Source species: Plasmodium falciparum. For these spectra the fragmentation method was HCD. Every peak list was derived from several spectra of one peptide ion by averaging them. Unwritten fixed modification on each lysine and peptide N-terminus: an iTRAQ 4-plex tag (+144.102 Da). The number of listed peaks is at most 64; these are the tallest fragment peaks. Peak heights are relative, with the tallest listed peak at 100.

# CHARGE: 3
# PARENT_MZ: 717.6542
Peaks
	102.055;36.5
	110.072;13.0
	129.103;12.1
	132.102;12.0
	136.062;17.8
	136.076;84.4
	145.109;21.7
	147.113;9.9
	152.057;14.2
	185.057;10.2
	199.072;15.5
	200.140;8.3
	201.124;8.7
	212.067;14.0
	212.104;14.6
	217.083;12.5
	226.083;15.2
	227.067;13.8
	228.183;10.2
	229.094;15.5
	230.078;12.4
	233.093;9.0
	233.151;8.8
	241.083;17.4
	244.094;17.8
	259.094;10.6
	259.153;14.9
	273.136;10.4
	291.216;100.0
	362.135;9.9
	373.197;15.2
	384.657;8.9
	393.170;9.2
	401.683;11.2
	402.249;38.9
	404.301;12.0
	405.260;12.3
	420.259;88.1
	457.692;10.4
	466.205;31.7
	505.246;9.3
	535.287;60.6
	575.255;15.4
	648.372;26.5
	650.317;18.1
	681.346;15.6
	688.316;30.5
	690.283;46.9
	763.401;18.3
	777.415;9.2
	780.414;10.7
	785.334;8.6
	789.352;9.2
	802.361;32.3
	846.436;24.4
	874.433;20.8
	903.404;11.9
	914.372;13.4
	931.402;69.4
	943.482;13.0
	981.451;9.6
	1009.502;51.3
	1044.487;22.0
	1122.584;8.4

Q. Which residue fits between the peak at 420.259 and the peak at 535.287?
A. That is a gap of 115.028, so it matches aspartate (D) (residue mass 115.027).

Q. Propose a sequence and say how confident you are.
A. NNSNNNEIYS[Phospho]ELDEK
ID confidence: 99%

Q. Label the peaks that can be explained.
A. immonium E at 102.055; immonium Y at 136.076; cleaved tag at 145.109; internal NE-H2O at 226.083; internal NN at 229.094; internal NE at 244.094; b_1 at 259.153; y_1 at 291.216; b_2 at 373.197; y_2-H2O at 402.249; y_2 at 420.259; y_3 at 535.287; y_4 at 648.372; b_5 at 688.316; y_5 at 777.415; b_6-NH3 at 785.334; y_11^2 at 789.352; b_6 at 802.361; y_6-H3PO4 at 846.436; a_7 at 903.404; b_7-NH3 at 914.372; b_7 at 931.402; y_7-H3PO4 at 1009.502; b_8 at 1044.487; y_8-H3PO4 at 1122.584

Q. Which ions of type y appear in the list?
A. y1, y2, y3, y4, y5 and y11.

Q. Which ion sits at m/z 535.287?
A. The signal at m/z 535.287 is annotated y_3: the last 3 residues (DEK), charge 1+.

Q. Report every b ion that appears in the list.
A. b1, b2, b5, b6, b7 and b8.